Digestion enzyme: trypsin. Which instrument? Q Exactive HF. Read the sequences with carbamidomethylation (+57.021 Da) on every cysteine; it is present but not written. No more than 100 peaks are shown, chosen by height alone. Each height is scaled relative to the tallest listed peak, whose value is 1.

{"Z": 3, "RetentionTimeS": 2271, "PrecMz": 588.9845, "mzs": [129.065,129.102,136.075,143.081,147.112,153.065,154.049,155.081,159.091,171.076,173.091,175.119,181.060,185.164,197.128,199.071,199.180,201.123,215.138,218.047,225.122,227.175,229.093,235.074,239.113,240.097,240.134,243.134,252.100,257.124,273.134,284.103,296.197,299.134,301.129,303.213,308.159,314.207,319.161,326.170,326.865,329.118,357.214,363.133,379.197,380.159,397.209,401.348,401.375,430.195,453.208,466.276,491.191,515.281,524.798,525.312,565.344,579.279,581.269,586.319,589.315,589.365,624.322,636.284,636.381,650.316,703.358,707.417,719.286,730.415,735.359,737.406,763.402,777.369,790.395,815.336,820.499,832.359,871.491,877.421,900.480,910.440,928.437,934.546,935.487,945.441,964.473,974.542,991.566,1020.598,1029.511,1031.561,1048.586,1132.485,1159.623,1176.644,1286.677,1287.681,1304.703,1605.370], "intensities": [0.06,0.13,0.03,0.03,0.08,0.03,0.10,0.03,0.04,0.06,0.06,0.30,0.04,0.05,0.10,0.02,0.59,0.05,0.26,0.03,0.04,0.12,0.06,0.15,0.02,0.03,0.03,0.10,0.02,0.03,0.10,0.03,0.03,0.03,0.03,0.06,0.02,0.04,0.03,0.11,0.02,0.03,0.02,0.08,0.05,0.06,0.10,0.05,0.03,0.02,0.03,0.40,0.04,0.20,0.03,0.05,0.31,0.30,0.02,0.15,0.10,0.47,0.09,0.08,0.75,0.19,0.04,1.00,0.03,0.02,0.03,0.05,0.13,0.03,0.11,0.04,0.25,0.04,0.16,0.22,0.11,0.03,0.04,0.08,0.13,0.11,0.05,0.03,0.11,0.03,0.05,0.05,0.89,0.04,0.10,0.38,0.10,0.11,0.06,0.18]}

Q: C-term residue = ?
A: Arginine, written R.

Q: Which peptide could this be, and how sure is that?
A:
1) IISM(ox)QQGGNLAAVYKR, 99%

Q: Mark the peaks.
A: 136.075 [immonium Y]; 143.081 [internal AA]; 175.119 [y1]; 199.180 [a2]; 201.123 [internal IS]; 227.175 [b2]; 229.093 [internal GGN]; 235.074 [internal SM(ox)]; 257.124 [internal QQ]; 296.197 [b3-H2O]; 303.213 [y2]; 314.207 [b3]; 363.133 [internal SM(ox)Q]; 466.276 [y3]; 491.191 [internal SM(ox)QQ]; 524.798 [y10^2]; 565.344 [y4]; 636.381 [y5]; 707.417 [y6]; 820.499 [y7]; 934.546 [y8]; 945.441 [b9]; 974.542 [y9-NH3]; 991.566 [y9]; 1031.561 [y10-NH3]; 1048.586 [y10]; 1159.623 [y11-NH3]; 1176.644 [y11]; 1287.681 [y12-NH3]; 1304.703 [y12]
Further peaks fit a co-eluting peptide: EITALAPSTM(ox)K (2+), giving 147.112 [y1]; 243.134 [b2]; 579.279 [y5]; 650.316 [y6]; 763.402 [y7]; 935.487 [y9]